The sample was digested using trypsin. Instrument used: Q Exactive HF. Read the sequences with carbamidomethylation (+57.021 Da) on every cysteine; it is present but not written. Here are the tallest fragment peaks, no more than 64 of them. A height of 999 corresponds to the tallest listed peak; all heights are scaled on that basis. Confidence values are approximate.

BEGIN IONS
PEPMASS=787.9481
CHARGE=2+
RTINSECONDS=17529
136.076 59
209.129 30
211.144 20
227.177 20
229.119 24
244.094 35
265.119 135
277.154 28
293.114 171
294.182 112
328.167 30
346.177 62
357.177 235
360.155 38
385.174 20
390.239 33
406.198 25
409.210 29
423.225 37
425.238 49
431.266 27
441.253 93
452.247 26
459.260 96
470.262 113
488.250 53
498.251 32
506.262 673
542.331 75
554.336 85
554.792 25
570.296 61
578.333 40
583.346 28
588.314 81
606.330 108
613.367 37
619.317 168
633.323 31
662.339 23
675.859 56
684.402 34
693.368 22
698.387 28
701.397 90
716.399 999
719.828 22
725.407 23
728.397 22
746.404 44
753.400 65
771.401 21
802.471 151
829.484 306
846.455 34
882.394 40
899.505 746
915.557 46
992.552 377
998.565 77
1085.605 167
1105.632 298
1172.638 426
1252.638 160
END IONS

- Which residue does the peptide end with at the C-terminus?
  K, lysine.

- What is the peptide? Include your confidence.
  #1 LDQLLYIPLPDFK	firm, 99%

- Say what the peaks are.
  y6: 716.399
y4: 506.262
y8: 992.552
y7: 829.484
y9: 1105.632
b3: 357.177
b4: 470.262
y2: 294.182
internal PLPDF: 570.296
imm. Y: 136.076
y4-H2O: 488.250
b6: 746.404
internal PDF: 360.155
internal PLPD: 423.225
internal DQ: 244.094
internal LLY: 390.239
y3: 409.210
y2-NH3: 277.154
y6-H2O: 698.387
b5: 583.346
b4-H2O: 452.247
b2: 229.119
b6-H2O: 728.397
internal IP: 211.144
internal LL: 227.177

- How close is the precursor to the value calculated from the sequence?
  Compared with the calculated m/z (787.9451), the error amounts to +3.8 ppm.